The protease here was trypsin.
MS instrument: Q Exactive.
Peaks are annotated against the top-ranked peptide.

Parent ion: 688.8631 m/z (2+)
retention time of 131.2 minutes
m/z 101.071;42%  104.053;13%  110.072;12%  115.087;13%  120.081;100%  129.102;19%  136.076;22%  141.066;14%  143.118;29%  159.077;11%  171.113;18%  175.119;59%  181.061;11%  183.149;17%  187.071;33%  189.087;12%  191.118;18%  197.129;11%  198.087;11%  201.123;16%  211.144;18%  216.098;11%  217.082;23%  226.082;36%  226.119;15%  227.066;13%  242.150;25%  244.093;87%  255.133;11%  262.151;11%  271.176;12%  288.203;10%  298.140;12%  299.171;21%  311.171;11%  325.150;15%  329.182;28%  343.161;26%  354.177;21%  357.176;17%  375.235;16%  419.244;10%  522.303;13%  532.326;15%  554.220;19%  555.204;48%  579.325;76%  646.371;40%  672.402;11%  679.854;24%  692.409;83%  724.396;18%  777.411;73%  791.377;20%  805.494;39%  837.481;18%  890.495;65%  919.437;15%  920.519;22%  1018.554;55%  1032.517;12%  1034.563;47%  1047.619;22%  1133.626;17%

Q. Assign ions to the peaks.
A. 175.119 y1; 262.151 y2; 375.235 y3; 522.303 y4; 579.325 y5; 692.409 y6; 805.494 y7; 920.519 y8; 1034.563 y9; 1133.626 y10; 244.093 b2; 343.161 b3; 226.082 b2-H2O; 227.066 b2-NH3; 325.150 b3-H2O; 554.220 b5-H2O; 555.204 b5-NH3; 101.071 a1; 216.098 a2; 679.854 p-H2O++; 143.118 internal-LG-CO; 171.113 internal-LG; 201.123 internal-IS; 120.081 imm. F

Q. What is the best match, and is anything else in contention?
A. QDVNDILGFISR (prob. 0.99)